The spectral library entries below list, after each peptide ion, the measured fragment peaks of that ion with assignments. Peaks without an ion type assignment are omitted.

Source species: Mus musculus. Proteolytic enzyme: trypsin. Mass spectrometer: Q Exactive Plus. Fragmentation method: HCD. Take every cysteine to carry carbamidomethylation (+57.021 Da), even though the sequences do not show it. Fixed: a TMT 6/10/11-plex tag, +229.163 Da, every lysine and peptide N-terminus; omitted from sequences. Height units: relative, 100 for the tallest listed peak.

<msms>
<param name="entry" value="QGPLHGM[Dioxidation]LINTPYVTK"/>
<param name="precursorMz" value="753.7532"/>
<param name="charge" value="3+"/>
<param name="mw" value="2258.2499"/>
<mz_array>110.071 136.075 195.086 230.169 233.127 261.122 330.231 358.227 360.189 376.274 381.724 410.235 415.248 477.321 491.750 512.299 526.297 576.389 582.836 583.338 597.388 625.384 661.854 734.449 739.451 762.443 819.462 836.503 937.547 1034.558 1051.592</mz_array>
<intensity_array>64 14 8 68 20 16 5 17 5 47 41 100 15 64 7 5 20 35 4 5 28 46 6 7 18 14 5 58 9 4 5</intensity_array>
<ion>"Imm-H" "Imm-Y" "int(HG)" "intact tag" "int(PY-CO)" "int(PY)" "a1" "b1" "int(PYV)" "y1" "b5^2+" "b6^2+" "b2" "y2" "b7^2+" "b3" "y7^2+" "y3" "y8^2+" "y8^2+ iso1" "a4" "b4" "b10^2+" "a5" "y4" "b5" "b6" "y5" "y6" "y7-NH3" "y7"</ion>
</msms>
Certainty: 0.90